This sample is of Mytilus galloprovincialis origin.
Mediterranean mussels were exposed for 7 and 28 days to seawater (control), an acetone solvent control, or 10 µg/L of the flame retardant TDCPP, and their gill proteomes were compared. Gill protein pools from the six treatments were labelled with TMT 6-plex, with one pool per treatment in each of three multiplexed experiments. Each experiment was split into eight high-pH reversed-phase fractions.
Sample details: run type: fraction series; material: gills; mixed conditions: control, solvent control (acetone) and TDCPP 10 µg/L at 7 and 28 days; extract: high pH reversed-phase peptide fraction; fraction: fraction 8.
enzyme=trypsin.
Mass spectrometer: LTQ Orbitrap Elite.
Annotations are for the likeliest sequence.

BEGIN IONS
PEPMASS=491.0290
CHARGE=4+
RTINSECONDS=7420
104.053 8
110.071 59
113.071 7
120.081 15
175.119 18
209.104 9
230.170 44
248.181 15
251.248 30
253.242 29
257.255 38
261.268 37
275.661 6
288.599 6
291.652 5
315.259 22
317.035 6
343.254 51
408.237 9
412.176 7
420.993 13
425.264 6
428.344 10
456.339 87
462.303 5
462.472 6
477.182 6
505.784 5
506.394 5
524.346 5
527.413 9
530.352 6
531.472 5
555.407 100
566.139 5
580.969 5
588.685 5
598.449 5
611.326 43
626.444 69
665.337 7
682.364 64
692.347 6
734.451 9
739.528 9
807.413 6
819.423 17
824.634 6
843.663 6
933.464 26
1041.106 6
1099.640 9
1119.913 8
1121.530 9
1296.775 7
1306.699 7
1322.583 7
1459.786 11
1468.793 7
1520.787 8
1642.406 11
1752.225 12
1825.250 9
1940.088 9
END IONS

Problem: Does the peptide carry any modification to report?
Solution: Reportable modification: yes; a TMT 6/10/11-plex tag on the N-terminus.

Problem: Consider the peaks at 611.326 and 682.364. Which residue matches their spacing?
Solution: The difference is 71.038, which corresponds to alanine (A), residue mass 71.037.

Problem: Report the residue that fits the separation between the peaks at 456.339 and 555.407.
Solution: The match is valine (V): gap 99.068, residue mass 99.068.

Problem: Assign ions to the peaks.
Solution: Imm-M = 104.053, Imm-H = 110.071, y(1) = 175.119, internal-HA = 209.104, cleaved tag = 230.170, a(1) = 315.259, b(1) = 343.254, y(3)-17 = 408.237, y(3) = 425.264, a(2) = 428.344, b(2) = 456.339, a(3) = 527.413, b(3) = 555.407, a(4) = 598.449, y(5) = 611.326, b(4) = 626.444, y(6)-17 = 665.337, y(6) = 682.364, b(5) = 739.528, y(7) = 819.423, y(8) = 933.464, y(10) = 1121.530

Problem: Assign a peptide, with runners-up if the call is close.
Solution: [TMT6plex]-LLVALTGMNHAGEHLR
Confidence in the match: 0.99